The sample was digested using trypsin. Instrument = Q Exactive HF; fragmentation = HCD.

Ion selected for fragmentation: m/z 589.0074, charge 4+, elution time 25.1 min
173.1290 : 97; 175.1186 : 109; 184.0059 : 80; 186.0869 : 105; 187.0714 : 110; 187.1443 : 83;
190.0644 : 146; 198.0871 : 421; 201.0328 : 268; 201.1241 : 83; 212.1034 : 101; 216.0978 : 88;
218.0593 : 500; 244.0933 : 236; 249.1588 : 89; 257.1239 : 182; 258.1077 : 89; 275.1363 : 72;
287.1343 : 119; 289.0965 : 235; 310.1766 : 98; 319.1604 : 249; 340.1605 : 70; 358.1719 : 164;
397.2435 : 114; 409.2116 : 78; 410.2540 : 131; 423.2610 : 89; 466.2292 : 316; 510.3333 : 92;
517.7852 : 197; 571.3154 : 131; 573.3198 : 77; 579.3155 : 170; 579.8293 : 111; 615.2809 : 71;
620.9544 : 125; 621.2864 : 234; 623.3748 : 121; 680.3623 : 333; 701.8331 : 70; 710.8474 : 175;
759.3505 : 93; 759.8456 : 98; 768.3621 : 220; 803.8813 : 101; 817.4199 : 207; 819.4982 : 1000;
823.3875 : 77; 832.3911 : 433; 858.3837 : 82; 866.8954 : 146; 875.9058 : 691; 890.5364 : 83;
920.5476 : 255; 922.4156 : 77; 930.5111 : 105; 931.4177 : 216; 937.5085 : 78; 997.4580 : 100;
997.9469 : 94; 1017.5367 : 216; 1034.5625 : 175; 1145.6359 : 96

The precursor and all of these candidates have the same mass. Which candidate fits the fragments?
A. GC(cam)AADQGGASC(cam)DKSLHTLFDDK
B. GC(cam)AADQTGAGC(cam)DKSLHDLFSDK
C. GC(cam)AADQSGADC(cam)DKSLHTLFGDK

Candidate C: GC(cam)AADQSGADC(cam)DKSLHTLFGDK.

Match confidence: 0.99
Explained peaks:
* 173.13 = SL-CO internal
* 187.07 = AD internal
* 190.06 = a2
* 198.09 = QS-H2O internal
* 201.12 = SL internal
* 216.10 = QS internal
* 218.06 = b2
* 244.09 = DQ internal
* 258.11 = AAD internal
* 289.10 = b3
* 319.16 = y3
* 409.21 = y7++
* 466.23 = y4
* 573.32 = y10++
* 579.32 = y5
* 680.36 = y6
* 710.85 = y12++
* 759.35 = y13-H2O++
* 759.85 = y13-NH3++
* 768.36 = y13++
* 803.88 = y14++
* 817.42 = y7
* 823.39 = y15-H2O++
* 832.39 = y15++
* 866.90 = y16-H2O++
* 875.91 = y16++
* 930.51 = y8
* 931.42 = y17-NH3++
* 997.46 = y18++
* 1017.54 = y9
* 1145.64 = y10